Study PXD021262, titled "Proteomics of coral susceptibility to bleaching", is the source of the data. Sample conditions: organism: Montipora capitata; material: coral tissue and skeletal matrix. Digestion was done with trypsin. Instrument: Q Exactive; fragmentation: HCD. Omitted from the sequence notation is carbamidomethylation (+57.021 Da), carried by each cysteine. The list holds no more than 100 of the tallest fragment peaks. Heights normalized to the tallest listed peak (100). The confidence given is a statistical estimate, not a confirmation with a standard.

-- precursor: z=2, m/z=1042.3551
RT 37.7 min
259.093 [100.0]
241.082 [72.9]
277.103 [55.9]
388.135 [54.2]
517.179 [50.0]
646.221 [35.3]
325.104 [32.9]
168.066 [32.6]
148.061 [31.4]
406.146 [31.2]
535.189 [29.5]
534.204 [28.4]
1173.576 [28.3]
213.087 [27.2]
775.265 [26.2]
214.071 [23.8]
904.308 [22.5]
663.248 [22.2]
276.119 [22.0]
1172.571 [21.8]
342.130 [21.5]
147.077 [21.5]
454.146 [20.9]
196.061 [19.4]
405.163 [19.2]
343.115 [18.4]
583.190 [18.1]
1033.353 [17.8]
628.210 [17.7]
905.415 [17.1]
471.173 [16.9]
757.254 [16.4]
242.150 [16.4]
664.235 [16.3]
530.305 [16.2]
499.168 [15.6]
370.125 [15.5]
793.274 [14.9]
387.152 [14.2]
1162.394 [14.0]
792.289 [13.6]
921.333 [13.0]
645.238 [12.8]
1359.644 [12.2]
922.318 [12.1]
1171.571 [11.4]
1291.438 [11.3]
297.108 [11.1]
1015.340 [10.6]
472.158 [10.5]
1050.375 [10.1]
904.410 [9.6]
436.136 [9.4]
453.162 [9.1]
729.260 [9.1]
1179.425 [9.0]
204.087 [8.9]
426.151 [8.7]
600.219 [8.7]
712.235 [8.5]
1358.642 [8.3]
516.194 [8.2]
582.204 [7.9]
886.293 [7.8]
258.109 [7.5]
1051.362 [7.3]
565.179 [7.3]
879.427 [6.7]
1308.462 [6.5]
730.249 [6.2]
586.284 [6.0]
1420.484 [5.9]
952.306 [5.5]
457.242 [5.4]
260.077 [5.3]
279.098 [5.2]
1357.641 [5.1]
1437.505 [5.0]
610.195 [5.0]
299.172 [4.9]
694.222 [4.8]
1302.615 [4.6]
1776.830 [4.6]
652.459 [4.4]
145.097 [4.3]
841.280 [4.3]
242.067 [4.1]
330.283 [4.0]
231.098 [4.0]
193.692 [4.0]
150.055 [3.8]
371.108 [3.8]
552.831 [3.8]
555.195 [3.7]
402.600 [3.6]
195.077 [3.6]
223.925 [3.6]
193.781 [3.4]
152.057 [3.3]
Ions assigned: 148.061 -> y1+, 277.103 -> y2+, 406.146 -> y3+, 535.189 -> y4+, 664.235 -> y5+, 793.274 -> y6+, 922.318 -> y7+, 1051.362 -> y8+, 259.093 -> b2+, 388.135 -> b3+, 517.179 -> b4+, 646.221 -> b5+, 775.265 -> b6+, 904.308 -> b7+, 1033.353 -> b8+, 1162.394 -> b9+, 1291.438 -> b10+, 1420.484 -> b11+, 241.082 -> b2-H2O+, 370.125 -> b3-H2O+, 499.168 -> b4-H2O+, 628.210 -> b5-H2O+, 757.254 -> b6-H2O+, 886.293 -> b7-H2O+, 1015.340 -> b8-H2O+, 231.098 -> a2+
Hits:
- EEEEEEEEEEEEEEEE 99%
Mods: none
Molecular formula: C80H114N16O49
Error: +1.7 ppm
Matched intensity: 46%
Neutral mass: 2082.696 Da
Order not fixed by the main ion series: none